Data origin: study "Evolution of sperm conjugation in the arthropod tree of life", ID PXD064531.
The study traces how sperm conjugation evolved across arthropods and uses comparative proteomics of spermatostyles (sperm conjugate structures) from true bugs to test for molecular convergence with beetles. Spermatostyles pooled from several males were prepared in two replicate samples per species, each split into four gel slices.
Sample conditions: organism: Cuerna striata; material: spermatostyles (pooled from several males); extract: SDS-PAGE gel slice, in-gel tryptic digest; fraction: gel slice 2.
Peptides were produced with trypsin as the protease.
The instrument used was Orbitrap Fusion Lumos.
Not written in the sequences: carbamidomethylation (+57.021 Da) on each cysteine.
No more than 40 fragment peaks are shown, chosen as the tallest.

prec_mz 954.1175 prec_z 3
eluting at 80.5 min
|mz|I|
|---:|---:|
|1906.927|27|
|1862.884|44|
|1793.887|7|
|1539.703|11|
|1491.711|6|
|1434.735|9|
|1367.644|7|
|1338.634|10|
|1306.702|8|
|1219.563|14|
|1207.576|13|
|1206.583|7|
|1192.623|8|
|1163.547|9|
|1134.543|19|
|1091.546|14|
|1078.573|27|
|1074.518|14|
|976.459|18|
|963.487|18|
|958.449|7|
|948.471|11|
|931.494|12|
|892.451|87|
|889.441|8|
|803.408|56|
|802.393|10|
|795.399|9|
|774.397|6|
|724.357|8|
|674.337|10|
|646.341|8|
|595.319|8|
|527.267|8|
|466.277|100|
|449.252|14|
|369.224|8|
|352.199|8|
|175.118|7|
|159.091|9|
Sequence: LHAINPENGFFGVAPGTSM(ox)ETNPNAMK
Match probability: 55%
Peak labels: {"b16-H2O++": 802.393, "y6": 674.337, "b8": 889.441, "b15-NH3++": 774.397}
Likely interfering peptide: RNQQFQSSWGFGDLDQAPAEEPPPR, charge 3, m/z 953.11; its peaks: y1 175.118, y3 369.224, y4 466.277, b4 527.267, y5 595.319, y6 724.357, y7 795.399, y8 892.451, y9 963.487, b8 976.459, y10 1091.546, y11 1206.583, b10 1219.563, y14 1491.711